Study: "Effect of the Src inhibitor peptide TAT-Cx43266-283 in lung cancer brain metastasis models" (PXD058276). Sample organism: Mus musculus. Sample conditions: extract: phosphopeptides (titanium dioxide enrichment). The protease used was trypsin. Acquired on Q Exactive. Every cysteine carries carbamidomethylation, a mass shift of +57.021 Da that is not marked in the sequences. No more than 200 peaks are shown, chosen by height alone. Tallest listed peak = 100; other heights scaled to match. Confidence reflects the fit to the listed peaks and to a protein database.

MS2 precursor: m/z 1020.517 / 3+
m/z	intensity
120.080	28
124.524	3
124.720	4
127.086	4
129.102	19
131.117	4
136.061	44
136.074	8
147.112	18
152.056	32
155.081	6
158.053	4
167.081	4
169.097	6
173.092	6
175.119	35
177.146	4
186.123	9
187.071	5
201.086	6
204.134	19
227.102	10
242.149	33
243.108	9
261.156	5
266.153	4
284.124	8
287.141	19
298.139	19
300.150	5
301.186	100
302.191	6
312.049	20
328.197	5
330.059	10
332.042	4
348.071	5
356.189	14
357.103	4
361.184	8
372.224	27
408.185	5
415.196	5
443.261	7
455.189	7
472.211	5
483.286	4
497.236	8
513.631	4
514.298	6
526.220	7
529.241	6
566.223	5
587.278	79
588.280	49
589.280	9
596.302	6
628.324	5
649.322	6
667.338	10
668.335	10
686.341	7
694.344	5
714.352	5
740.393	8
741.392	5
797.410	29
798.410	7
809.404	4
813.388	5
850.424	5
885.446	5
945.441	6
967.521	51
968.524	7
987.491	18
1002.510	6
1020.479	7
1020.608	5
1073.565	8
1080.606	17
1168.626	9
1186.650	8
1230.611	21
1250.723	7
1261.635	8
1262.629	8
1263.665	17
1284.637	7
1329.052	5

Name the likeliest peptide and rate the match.
(+42.01)-MLQNVT(+79.97)PHKLPGEGNAGLLGLGPEAAAPGK, 99%

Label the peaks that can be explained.
301.186 (y3), 967.521 (y11), 242.149 (internal-AGL), 797.410 (y9), 372.224 (y4), 287.141 (b2), 129.102 (y1-H2O), 204.134 (y2), 298.139 (internal-PEA), 147.112 (y1), 1080.606 (y12), 186.123 (y2-H2O), 243.108 (internal-GNA), 1073.565 (b9-H3PO4), 284.124 (internal-PGE), 1186.650 (b10-H3PO4), 740.393 (y8), 443.261 (y5), 968.524 (y11 13C), 1250.723 (y14), 798.410 (y9 13C), 455.189 (internal-PGEGN), 1284.637 (b10), 302.191 (y3 13C), 529.241 (b4), 514.298 (y6), 741.392 (y8 13C), 415.196 (b3), 628.324 (b5)

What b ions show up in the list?
b2, b3, b4, b5 and b10.

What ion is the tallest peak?
The ion y3 gives the peak at m/z 301.186; it corresponds to the last 3 residues (PGK), charge 1+.

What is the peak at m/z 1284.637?
m/z 1284.637, ion b10, the first 10 residues (MLQNVTPHKL), charge 1+.

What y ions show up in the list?
y1, y2, y3, y4, y5, y6, y8, y9, y11, y12 and y14.